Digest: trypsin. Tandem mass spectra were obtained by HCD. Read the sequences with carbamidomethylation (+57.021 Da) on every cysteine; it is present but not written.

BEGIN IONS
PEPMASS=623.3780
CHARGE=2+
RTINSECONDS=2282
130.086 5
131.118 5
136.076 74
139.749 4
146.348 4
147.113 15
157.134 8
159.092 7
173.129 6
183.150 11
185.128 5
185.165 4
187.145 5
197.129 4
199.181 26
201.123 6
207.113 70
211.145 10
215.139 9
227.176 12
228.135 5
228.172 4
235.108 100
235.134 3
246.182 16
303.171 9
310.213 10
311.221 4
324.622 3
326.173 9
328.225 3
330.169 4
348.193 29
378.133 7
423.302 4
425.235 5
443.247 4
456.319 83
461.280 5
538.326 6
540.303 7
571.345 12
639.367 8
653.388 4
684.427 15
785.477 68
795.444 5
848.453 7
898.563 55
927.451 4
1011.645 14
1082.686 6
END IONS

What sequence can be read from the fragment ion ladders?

The uncharged mass of the precursor at m/z 623.3780 (2+) is 1244.741 Da.

y ions in order from the C-terminus, measured from water plus a proton (19.018):
y1 147.113: +128.095 = K
y2 246.182: +99.069 = V
y4 456.319: +210.137 = possibly L/I + P (order not shown)
y5 571.345: +115.026 = D
y6 684.427: +113.082 = L/I
y7 785.477: +101.050 = T
y8 898.563: +113.086 = L/I
y9 1011.645: +113.082 = L/I
y10 1082.686: +71.041 = A
The whole peptide (MH+) lies 163.06 above the last y ion, matching Y

The b series goes from the N-terminus, and its starting value is a proton (1.007):
b2 235.108: +234.101 = possibly A + Y, or F + S, or H + P (order not shown)
b3 348.193: +113.085 = L/I
b4 461.280: +113.087 = L/I

So far the sequence reads YALLTLD[210.137 Da]VK, with masses in place of the unread parts. L stands for leucine or isoleucine, which have the same mass.

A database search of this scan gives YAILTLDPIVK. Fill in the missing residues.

210.137 Da is PI, whose residues add up to 210.137.
The peptide's calculated mass is 1244.738 Da.

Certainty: confident
Peak assignments: 147.113 y1; 246.182 y2; 456.319 y4; 571.345 y5; 684.427 y6; 785.477 y7; 898.563 y8; 1011.645 y9; 1082.686 y10; 235.108 b2; 348.193 b3; 461.280 b4; 130.086 y1-NH3; 228.172 y2-H2O; 207.113 a2; 157.134 internal AI-CO; 183.150 internal PI-CO; 185.128 internal AI; 187.145 internal LT-CO; 197.129 internal LT-H2O; 199.181 internal IL-CO; 211.145 internal PI; 215.139 internal LT; 227.176 internal IL; 310.213 internal PIV; 326.173 internal LDP; 328.225 internal ILT; 330.169 internal TLD; 136.076 immonium Y